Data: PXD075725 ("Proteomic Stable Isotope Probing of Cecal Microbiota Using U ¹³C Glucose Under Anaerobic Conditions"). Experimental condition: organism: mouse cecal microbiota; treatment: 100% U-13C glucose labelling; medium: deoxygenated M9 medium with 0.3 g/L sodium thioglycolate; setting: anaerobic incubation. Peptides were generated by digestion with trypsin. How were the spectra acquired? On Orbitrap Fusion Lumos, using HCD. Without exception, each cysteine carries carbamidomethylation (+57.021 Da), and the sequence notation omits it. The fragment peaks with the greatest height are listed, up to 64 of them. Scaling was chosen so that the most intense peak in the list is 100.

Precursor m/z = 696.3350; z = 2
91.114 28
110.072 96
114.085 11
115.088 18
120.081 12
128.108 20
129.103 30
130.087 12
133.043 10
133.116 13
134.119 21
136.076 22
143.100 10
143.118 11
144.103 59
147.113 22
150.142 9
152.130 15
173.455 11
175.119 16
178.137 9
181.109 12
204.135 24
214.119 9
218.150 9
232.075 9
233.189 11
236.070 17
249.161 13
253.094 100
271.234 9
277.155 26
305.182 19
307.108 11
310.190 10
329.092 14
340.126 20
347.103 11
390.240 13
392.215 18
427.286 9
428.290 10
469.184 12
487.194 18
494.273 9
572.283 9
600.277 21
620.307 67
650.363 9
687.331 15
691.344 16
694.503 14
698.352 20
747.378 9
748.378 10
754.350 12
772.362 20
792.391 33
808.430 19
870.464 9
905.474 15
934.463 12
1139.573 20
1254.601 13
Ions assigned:
mz,ion
147.113,y1 +K
204.135,y2 +G
305.182,y3 +T
392.215,y4 +S
620.307,y6 +PM
691.344,y7 +A
792.391,y8 +T
905.474,y9 +I
1139.573,y11 +SF
1254.601,y12 +D
253.094,b2 +HD
340.126,b3 +S
487.194,b4 +F
600.277,b5 +I
772.362,b7 +TA
129.103,y1-H2O
130.087,y1-NH3
469.184,b4-H2O
754.350,b7-H2O
572.283,a5
687.331,precursor-H2O 2+
110.072,imm H
120.081,imm F
Candidate peptides:
* HDSFITAPMSTGK | 0.99
Mass error: +0.2 ppm; Intensity explained: 52%; Precursor neutral mass: 1390.655 Da